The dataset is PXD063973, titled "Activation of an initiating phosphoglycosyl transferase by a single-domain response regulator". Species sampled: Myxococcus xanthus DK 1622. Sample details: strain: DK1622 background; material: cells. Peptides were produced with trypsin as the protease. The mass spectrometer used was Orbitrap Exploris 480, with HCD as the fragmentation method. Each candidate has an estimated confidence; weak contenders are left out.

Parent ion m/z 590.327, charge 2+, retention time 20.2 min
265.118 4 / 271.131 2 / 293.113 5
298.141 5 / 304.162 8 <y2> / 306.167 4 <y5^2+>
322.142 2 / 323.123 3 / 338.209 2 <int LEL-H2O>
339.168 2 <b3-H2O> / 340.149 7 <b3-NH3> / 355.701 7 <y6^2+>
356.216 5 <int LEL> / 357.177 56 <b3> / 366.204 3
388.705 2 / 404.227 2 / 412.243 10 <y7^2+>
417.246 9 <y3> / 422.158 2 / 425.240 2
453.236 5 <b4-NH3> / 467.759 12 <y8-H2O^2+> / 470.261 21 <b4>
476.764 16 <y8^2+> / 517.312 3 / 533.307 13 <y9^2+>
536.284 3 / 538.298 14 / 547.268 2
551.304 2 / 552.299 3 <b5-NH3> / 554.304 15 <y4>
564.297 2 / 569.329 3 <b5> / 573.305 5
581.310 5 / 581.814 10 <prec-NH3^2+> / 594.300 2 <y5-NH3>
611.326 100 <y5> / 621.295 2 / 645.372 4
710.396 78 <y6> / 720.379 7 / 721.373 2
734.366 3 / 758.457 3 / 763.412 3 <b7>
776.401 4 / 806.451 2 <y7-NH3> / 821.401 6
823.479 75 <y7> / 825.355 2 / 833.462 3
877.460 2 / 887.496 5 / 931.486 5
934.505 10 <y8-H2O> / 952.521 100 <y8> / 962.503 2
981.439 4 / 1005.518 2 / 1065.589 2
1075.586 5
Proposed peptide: NLELVGHIER (prob. 99%)
Molecular formula: C51H86N16O16; Calculated monoisotopic mass: 1178.6408 Da; Matched intensity: 81%; Bonds covered: 8 of 9; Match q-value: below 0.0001; Order taken from the database: E9-R10